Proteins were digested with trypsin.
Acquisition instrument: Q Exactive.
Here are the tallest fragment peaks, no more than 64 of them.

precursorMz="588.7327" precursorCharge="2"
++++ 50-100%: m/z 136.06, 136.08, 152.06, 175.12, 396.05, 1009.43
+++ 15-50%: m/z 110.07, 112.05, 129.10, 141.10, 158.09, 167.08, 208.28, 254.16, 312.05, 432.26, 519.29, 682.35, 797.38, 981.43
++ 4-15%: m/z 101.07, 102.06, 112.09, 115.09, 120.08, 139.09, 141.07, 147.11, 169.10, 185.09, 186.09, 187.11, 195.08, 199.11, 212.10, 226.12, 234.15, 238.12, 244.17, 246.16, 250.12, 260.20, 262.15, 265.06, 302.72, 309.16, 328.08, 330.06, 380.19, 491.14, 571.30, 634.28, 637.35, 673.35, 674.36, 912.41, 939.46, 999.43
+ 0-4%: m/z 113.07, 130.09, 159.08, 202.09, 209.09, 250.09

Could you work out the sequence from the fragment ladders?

Precursor (2+) at m/z 588.7327: neutral mass 1175.451 Da.

For the y series, read from the C-terminus and start from water plus a proton (19.018):
y1 175.12: +156.10 = R
y2 246.16: +71.04 = A
y4 432.26: +186.10 = possibly S + V (order not shown)
y5 519.29: +87.03 = S
y6 682.35: +163.06 = Y
y7 797.38: +115.03 = D
y8 912.41: +115.03 = D
The whole peptide (MH+) lies 264.05 above the last y ion, matching an unread stretch

Partial sequence: [gap 264.05]DDYS[gap 186.10]AR.

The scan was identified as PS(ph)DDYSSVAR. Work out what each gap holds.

264.05: PS(ph), 264.051 by calculation
186.10: SV, 186.100 by calculation
The peptide's calculated mass is 1175.450 Da.

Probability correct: 99%
Annotation:
immonium R-NH3 112.09
immonium Y 136.08
y1-NH3 158.09
b2-H3PO4 167.08
y1 175.12
y2 246.16
b2 265.06
y4 432.26
y5 519.29
y6 682.35
y7 797.38
y8 912.41
y9-H3PO4 981.43